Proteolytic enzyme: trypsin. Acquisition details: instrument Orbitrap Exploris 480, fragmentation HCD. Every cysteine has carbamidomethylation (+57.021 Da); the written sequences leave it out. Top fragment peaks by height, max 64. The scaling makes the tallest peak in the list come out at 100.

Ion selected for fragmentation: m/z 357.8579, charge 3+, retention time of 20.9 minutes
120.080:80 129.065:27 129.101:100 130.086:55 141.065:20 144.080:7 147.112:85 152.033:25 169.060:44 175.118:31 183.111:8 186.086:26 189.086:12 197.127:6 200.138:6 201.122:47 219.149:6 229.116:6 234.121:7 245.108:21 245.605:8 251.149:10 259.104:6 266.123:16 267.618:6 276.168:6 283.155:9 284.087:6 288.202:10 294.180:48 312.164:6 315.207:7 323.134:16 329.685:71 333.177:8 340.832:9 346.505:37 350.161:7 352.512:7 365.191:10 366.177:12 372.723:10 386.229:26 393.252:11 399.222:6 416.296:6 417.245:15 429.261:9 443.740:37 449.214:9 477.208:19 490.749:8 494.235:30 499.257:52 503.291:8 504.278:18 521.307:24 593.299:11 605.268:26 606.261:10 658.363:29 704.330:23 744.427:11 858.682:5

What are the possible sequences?
GQDLHQVFK, 99%

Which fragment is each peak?
- y(1)-H2O, 129.101
- y(1), 147.112
- imm(F), 120.080
- y(5)++, 329.685
- y(1)-NH3, 130.086
- y(8)-NH3++, 499.257
- y(2), 294.180
- internal DL-CO, 201.122
- b(2)-NH3, 169.060
- y(7)++, 443.740
- internal QDLH, 494.235
- y(5), 658.363
- y(6)++, 386.229
- b(2), 186.086
- y(4), 521.307
- y(4)-NH3, 504.278
- internal HQ, 266.123
- internal DLH, 366.177
- y(3), 393.252
- internal LH, 251.149
- internal HQV, 365.191
- y(4)-H2O, 503.291
- y(3)++, 197.127
- b(3)-NH3, 284.087
- internal DL, 229.116
- y(2)-H2O, 276.168
- b(5)-NH3++, 267.618

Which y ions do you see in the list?
y1, y2, y3, y4, y5, y6 and y7.

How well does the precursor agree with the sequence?
The deviation from the calculated m/z of 357.8576 is +0.9 ppm.